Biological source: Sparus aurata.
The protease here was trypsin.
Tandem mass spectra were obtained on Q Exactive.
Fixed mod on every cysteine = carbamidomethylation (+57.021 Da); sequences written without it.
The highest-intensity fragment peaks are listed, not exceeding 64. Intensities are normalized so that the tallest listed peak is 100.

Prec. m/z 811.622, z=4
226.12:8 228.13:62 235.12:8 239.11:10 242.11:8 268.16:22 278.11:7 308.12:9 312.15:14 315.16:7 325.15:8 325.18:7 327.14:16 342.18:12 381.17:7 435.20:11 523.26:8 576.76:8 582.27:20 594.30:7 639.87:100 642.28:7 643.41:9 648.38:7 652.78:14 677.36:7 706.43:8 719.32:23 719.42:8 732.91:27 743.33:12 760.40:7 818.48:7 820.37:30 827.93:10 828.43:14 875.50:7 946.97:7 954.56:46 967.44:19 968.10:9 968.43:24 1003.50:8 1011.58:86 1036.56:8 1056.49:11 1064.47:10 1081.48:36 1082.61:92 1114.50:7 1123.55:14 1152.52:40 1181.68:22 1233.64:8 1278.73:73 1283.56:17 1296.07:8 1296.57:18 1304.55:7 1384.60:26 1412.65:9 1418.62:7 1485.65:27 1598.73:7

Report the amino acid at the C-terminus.
R (arginine).

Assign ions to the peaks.
228.13  b2
312.15  int. PDV
325.15  b3-NH3
325.18  int. INP
342.18  b3
435.20  y3
576.76  y9++
582.27  y4
642.28  y10++
719.32  y5
743.33  y12++
820.37  y6
967.44  y7
968.10  y24+++
968.43  y24+++ M+1
1081.48  y8
1114.50  y18++
1152.52  y9
1283.56  y10
1296.07  y21++
1296.57  y21++ M+1
1384.60  y11
1485.65  y12
1598.73  y13

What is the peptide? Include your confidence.
NINPDVSFETHNYNITTMANFTHFMER (0.99)

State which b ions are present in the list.
b2 and b3.

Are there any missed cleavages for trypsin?
None were missed.

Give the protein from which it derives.
Ubiquitin-like modifier-activating enzyme 5 (UBA5, A0A671VZY5), residues 138 to 164.